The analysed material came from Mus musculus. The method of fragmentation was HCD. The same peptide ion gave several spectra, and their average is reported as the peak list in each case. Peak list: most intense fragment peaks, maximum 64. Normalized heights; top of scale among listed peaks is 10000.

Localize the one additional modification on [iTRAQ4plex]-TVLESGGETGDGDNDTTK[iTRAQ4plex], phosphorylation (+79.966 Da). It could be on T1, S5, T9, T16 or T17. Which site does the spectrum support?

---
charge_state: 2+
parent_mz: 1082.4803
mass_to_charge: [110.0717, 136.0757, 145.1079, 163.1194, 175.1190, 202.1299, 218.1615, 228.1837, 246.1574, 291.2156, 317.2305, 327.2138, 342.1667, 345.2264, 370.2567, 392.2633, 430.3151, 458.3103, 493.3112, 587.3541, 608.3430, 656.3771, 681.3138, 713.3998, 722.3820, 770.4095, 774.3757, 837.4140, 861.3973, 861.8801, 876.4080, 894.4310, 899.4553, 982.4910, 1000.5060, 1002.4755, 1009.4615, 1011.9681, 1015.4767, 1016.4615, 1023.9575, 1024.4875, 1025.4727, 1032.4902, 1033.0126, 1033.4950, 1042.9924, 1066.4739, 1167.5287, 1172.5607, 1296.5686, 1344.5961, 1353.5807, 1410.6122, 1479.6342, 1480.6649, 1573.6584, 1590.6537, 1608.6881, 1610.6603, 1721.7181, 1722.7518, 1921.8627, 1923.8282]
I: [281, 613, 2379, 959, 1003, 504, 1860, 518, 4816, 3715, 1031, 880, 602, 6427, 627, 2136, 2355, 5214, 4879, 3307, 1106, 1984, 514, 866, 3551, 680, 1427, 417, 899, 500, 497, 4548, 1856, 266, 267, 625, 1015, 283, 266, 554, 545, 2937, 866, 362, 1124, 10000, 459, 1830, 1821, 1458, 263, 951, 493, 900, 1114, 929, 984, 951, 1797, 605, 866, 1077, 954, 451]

Result: site S5, [iTRAQ4plex]-TVLES[Phospho]GGETGDGDNDTTK[iTRAQ4plex]. b1 at 246.1574, b2 at 345.2264 and b3 at 458.3103 can be matched with the modification on S5, but not with it on T1. S5, not T9, is consistent with y10 at 1167.5287, y12 at 1353.5807 and y13 at 1410.6122. Supporting ion data: y3 at 493.3112, y5 at 722.3820 and y7 at 894.4310. Fit: S5, not T16.

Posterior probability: 0.99
Assignments: 291.2156: y1, 392.2633: y2, 493.3112: y3, 608.3430: y4, 722.3820: y5, 837.4140: y6, 894.4310: y7, 1009.4615: y8, 1066.4739: y9, 1167.5287: y10, 1296.5686: y11, 1353.5807: y12, 1410.6122: y13, 246.1574: b1, 345.2264: b2, 458.3103: b3, 587.3541: b4, 1479.6342: y14-H3PO4, 1608.6881: y15-H3PO4, 327.2138: b2-H2O, 656.3771: b5-H3PO4, 713.3998: b6-H3PO4, 899.4553: b8-H3PO4, 1000.5060: b9-H3PO4, 1172.5607: b11-H3PO4, 1344.5961: b13-H3PO4, 218.1615: a1, 317.2305: a2, 430.3151: a3, 1033.4950: precursor-H3PO4++, 145.1079: intact tag